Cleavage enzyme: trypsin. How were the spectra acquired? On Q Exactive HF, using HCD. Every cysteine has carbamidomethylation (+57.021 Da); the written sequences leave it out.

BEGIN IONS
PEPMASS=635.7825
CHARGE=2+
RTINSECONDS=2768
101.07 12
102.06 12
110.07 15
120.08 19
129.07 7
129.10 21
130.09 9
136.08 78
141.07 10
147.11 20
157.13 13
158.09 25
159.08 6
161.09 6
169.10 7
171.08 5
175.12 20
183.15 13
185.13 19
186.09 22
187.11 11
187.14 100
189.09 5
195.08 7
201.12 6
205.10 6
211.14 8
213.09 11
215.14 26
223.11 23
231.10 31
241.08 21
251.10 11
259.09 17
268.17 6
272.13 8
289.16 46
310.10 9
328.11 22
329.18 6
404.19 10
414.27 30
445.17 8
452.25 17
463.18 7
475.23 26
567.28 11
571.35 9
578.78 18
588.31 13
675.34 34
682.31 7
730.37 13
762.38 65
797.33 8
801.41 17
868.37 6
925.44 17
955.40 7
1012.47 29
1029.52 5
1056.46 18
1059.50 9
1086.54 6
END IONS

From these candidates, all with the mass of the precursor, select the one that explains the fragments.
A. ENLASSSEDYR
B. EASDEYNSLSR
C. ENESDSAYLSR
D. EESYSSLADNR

EESYSSLADNR, option D. Compare the matched b and y ions: 1 for A, 1 for B, 1 for C and 10 for D.

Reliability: confident, 99%
Peak labels: 102.06 = a1, 136.08 = imm. Y, 157.13 = LA-CO internal, 158.09 = y1-NH3, 175.12 = y1, 185.13 = LA internal, 201.12 = SL internal, 223.11 = SY-CO internal, 231.10 = a2, 241.08 = b2-H2O, 251.10 = SY internal, 259.09 = b2, 272.13 = y2-NH3, 289.16 = y2, 328.11 = b3-H2O, 404.19 = y3, 475.23 = y4, 588.31 = y5, 675.34 = y6, 762.38 = y7, 925.44 = y8, 1012.47 = y9